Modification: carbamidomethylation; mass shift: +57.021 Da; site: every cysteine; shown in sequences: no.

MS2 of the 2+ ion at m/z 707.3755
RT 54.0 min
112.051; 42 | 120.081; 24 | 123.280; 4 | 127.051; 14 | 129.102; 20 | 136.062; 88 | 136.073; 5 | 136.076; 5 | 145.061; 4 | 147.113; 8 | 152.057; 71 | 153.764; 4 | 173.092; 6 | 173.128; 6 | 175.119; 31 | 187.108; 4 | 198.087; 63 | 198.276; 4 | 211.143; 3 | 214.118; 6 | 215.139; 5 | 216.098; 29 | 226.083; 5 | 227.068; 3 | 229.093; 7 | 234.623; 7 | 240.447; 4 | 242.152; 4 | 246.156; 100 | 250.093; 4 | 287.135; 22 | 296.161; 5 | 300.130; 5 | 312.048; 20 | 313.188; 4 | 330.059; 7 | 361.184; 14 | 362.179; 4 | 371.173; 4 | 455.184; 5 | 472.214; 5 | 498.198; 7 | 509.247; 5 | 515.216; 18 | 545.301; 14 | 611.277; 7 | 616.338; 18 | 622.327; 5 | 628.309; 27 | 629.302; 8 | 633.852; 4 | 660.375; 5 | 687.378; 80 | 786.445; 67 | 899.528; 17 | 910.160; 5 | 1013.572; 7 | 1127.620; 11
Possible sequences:
  (+43.01)-TAANNLVAAAIDAR: 99%
Elemental formula: C58H100N20O21
Calculated mass: 1412.7372 Da
Precursor mass error: -0.5 ppm
Share of listed intensity explained: 58%
Bond coverage: 12 of 13
Observed mass: 1412.736 Da
Order not fixed by the main ion series: A10-I11
Annotation:
175.119 → y1
246.156 → y2
361.184 → y3
545.301 → y5
616.338 → y6
687.378 → y7
786.445 → y8
899.528 → y9
1013.572 → y10
1127.620 → y11
145.061 → b1
216.098 → b2
287.135 → b3
515.216 → b5
628.309 → b6
198.087 → b2-H2O
498.198 → b5-NH3
611.277 → b6-NH3
214.118 → internal-AAA
229.093 → internal-NN
242.152 → internal-VAA
300.130 → internal-ANN
313.188 → internal-VAAA

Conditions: The sample was taken from Homo sapiens. Recorded for this sample: material: lung tissue; clinical group: lung squamous cell carcinoma tumor; method: label-free LC-MS/MS, Q Exactive, basic reversed-phase fractionation; fraction: bRPLC fraction 05. The technique used to fragment the peptides was HCD.